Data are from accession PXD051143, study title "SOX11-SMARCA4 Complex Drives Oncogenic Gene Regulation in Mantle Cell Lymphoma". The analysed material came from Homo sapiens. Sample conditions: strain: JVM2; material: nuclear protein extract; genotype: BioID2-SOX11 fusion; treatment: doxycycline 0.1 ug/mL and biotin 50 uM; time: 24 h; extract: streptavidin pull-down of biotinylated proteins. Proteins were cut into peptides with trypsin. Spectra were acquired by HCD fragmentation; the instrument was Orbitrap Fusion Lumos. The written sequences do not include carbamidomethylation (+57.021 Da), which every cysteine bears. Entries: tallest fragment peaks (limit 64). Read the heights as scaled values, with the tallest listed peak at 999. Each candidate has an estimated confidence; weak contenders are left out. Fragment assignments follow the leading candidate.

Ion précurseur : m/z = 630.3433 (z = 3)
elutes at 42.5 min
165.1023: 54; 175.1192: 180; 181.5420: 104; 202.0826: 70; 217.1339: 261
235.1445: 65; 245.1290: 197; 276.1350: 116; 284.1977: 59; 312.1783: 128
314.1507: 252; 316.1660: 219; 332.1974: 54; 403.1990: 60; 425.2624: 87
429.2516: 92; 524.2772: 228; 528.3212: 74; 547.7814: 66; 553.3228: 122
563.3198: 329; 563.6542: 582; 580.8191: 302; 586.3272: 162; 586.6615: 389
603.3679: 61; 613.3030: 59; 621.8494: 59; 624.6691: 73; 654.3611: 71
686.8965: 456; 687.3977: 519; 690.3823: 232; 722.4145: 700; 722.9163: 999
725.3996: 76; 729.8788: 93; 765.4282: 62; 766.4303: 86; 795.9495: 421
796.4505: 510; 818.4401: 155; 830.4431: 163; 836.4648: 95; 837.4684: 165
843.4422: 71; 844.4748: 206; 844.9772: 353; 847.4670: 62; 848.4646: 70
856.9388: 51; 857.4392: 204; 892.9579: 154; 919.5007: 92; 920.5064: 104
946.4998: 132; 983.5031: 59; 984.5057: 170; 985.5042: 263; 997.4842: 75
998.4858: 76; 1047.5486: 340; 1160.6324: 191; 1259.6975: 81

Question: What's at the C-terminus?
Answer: Arginine (R)

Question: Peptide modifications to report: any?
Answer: No reportable modification.

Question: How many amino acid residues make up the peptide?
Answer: Number of residues: 17.

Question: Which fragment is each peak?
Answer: y1 = 175.1192; y2 = 312.1783; y3 = 425.2624; y4 = 553.3228; y5 = 690.3823; y6 = 818.4401; y7 = 946.4998; y8 = 1047.5486; y8++ = 524.2772; y9 = 1160.6324; y9++ = 580.8191; y10 = 1259.6975; y11++ = 686.8965; y12++ = 722.4145; y13++ = 795.9495; y14++ = 844.4748; y14+++ = 563.3198; b3 = 202.0826; p-NH3+++ = 624.6691; internal AIV = 284.1977; internal PFA = 316.1660; internal FAI = 332.1974; internal SPFA = 403.1990; internal PFAI = 429.2516; internal PFAIV = 528.3212; y14+++ M+1 = 563.6542; y11++ M+1 = 687.3977; y12++ M+1 = 722.9163; y13++ M+1 = 796.4505; y14++ M+1 = 844.9772

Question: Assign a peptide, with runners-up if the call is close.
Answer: GGSPFAIVITQQHQIHR - 0.99